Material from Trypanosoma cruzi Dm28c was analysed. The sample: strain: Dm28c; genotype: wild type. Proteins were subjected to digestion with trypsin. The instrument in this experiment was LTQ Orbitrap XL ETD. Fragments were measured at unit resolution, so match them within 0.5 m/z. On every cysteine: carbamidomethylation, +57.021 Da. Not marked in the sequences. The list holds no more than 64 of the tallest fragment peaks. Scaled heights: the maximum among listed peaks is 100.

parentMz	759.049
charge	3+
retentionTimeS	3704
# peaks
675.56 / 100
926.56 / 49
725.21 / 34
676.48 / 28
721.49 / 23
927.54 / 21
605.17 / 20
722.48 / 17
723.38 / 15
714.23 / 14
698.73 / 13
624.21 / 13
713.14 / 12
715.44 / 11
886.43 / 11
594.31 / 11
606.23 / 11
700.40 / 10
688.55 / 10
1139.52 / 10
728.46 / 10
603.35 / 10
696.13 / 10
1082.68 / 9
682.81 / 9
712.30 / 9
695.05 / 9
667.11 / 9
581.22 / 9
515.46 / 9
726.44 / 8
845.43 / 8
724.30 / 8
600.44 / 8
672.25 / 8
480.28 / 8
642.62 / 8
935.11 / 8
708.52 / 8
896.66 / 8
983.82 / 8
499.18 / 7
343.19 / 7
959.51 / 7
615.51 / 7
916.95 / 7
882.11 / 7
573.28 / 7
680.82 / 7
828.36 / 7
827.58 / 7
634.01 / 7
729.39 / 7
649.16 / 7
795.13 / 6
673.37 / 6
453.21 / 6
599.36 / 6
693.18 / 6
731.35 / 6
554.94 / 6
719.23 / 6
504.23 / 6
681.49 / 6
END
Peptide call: VKLEEVEVPLGDDMPQWYK (very strong)
PTMs: none
Theoretical neutral mass: 2274.1242 Da
Backbone bonds with an ion: 9 of 18
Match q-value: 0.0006
From protein: Thiol-dependent reductase 1 (TCDM_06784, V5DBY4)
Residues: 27-45
Species: Trypanosoma cruzi
Observed mass: 2274.125 Da
Marked peaks: b5 = 599.36; y4 = 624.21; y11²⁺ = 675.56; b6-NH3 = 681.49; b13²⁺ = 712.30; y5 = 721.49; y12²⁺ = 725.21; b7 = 827.58; b8 = 926.56; b8 13C = 927.54; b17²⁺ = 983.82; y8 = 1082.68; y9 = 1139.52